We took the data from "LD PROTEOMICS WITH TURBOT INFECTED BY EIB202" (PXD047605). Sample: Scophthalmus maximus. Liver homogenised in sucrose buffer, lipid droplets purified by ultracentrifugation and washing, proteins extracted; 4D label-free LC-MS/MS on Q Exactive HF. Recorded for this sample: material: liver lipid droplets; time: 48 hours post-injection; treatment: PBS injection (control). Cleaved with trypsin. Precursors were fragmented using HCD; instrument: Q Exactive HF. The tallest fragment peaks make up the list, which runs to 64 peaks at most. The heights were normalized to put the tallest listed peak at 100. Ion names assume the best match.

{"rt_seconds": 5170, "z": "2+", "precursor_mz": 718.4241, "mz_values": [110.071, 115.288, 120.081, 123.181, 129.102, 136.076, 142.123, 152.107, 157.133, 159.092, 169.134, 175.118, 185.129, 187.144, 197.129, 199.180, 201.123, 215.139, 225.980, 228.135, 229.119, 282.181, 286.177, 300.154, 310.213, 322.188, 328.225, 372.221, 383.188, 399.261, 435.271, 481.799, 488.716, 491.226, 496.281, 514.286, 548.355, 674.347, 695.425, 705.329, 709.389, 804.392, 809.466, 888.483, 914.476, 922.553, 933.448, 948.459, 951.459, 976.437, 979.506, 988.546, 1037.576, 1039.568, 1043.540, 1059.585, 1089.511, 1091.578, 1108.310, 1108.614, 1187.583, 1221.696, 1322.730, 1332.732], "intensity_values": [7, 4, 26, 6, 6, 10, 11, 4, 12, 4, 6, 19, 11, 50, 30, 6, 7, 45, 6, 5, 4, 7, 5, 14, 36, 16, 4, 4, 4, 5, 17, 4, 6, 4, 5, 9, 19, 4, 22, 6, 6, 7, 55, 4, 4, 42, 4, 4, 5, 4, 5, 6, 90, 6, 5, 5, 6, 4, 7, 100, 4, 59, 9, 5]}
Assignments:
- 1108.61: y9
- 1037.58: y8
- 1221.70: y10
- 809.47: y6
- 187.14: a2
- 215.14: b2
- 922.55: y7
- 310.21: b3-18
- 197.13: b2-18
- 120.08: immonium F
- 695.43: y5
- 175.12: y1
- 548.36: y4
- 435.27: y3
- 322.19: y2
- 300.15: internal LAD
- 157.13: internal LA-28
- 185.13: internal LA
- 514.29: b5
- 201.12: internal DL-28
- 228.14: internal LN
- 286.18: internal TLA
- 496.28: b5-18
- 399.26: b4
- 328.23: b3
- 229.12: internal DL
- 1091.58: y9-17
- 888.48: b8
Shortlist: {"LTLADLNFLLFR": "90%"}
Modifications: none | Molecular formula: C69H110N16O17 | Mass error: +7.1 ppm | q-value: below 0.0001 | Neutral mass: 1434.834 Da | Order not fixed by the main ion series: L1-T2